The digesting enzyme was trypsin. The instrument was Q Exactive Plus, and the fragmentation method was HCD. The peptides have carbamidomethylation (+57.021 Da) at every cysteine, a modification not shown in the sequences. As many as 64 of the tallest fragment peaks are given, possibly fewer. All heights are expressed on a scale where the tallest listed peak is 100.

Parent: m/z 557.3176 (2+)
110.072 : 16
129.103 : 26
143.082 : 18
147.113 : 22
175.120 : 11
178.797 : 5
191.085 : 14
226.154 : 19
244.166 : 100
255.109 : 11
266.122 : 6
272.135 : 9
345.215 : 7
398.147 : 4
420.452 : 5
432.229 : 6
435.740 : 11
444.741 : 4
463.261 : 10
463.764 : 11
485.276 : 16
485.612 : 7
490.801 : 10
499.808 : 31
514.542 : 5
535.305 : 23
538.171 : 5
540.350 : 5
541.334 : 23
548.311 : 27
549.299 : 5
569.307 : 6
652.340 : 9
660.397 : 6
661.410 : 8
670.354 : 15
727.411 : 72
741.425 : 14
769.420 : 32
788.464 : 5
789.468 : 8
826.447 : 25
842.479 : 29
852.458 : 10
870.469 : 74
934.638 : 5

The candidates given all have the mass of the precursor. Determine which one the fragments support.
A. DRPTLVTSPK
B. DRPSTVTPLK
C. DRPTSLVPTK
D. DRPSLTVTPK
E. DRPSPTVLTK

Answer: D

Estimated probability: 0.99
Matched peaks:
147.113 y1 +K
244.166 y2 +P
345.215 y3 +T
499.808 y9^2+
272.135 b2 +DR
569.307 b5 +PSL
670.354 b6 +T
769.420 b7 +V
870.469 b8 +T
435.740 b8^2+
129.103 y1-H2O
226.154 y2-H2O
490.801 y9-H2O^2+
255.109 b2-NH3
652.340 b6-H2O
852.458 b8-H2O
741.425 a7
842.479 a8
548.311 prec-H2O^2+